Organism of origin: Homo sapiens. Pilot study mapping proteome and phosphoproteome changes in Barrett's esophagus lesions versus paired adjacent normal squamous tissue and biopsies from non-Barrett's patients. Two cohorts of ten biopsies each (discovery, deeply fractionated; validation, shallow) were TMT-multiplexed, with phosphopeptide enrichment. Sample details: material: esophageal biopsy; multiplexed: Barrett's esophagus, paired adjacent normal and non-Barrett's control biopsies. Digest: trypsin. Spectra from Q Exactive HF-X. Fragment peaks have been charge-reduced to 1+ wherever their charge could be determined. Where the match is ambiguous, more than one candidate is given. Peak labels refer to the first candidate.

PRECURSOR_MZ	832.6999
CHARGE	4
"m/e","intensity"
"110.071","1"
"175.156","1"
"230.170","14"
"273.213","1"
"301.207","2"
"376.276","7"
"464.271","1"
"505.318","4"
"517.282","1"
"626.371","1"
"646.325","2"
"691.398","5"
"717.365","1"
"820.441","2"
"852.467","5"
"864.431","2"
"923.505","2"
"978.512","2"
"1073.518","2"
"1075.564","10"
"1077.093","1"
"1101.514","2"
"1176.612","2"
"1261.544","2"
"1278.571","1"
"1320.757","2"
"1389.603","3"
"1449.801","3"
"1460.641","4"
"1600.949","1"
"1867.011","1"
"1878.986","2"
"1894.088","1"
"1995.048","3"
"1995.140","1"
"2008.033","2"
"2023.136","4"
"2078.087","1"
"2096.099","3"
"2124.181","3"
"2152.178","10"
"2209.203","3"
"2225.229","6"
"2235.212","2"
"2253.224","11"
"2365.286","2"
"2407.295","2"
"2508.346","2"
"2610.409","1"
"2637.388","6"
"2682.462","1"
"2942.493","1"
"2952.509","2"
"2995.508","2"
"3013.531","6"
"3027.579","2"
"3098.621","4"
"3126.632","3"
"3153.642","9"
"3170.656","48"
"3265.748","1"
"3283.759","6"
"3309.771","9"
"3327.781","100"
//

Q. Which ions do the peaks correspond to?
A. 230.170 cleaved tag; 273.213 a1; 301.207 b1; 376.276 y1; 505.318 y2; 517.282 b3; 646.325 b4; 691.398 y3; 717.365 b5; 820.441 y4; 864.431 b6; 978.512 y6; 1075.564 y7; 1176.612 y8; 1320.757 b8; 1449.801 b9; 1878.986 y12; 1894.088 b11; 1995.140 a12; 2008.033 y13; 2023.136 b12; 2124.181 a13; 2152.178 b13; 2225.229 a14; 2235.212 b14-H2O; 2253.224 b14; 2365.286 y14; 2407.295 b16; 2508.346 b17; 2637.388 b18; 2682.462 y17; 2952.509 b20; 3027.579 y20; 3327.781 prec

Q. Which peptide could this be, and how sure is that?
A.
- (+229.16)-ASEEAFVK(+229.16)ESK(+229.16)EETPGTEWEK(+229.16) [0.99]